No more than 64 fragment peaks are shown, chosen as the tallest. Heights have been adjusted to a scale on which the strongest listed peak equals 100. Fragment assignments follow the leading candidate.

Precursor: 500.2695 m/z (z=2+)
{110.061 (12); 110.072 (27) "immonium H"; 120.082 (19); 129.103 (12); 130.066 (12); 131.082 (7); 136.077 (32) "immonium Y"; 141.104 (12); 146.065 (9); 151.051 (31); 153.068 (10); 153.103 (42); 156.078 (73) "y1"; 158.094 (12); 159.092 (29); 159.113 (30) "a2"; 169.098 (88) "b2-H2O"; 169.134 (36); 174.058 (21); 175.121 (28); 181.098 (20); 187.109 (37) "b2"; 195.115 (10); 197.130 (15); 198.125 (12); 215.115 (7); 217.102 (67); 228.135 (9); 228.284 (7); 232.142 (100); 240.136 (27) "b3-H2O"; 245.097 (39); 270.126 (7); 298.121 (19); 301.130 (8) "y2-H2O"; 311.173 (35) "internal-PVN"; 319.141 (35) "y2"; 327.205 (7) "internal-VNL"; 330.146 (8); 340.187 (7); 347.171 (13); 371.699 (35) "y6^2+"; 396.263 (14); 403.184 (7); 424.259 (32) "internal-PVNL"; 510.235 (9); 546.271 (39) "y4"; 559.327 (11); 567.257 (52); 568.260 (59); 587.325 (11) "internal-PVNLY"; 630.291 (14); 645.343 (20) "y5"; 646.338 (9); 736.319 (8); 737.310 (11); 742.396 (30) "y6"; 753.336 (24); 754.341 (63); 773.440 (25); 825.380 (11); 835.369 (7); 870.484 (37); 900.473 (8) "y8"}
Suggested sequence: VSAPVNLYH
Reliability: near certain, 99%
Alternative assignments: nothing close
Theoretical neutral mass: 998.5185 Da | Mass error: +5.9 ppm | Matched intensity: 37% | Backbone bonds with an ion: 7 of 8 | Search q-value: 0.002 | Source protein: Egg-specific protein (693022, Q17219) | Residues: 490-498 | Peptide ends: one end was not made by the enzyme | Order not shown by the fragments: N6-L7

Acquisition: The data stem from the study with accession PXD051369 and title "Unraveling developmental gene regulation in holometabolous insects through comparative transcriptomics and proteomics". Organism of origin: Bombyx mori. Sample details: material: whole animal; time: egg, freshly laid (white); stage: egg. Protease: trypsin. The instrument was Orbitrap Exploris 480, and the fragmentation method was HCD.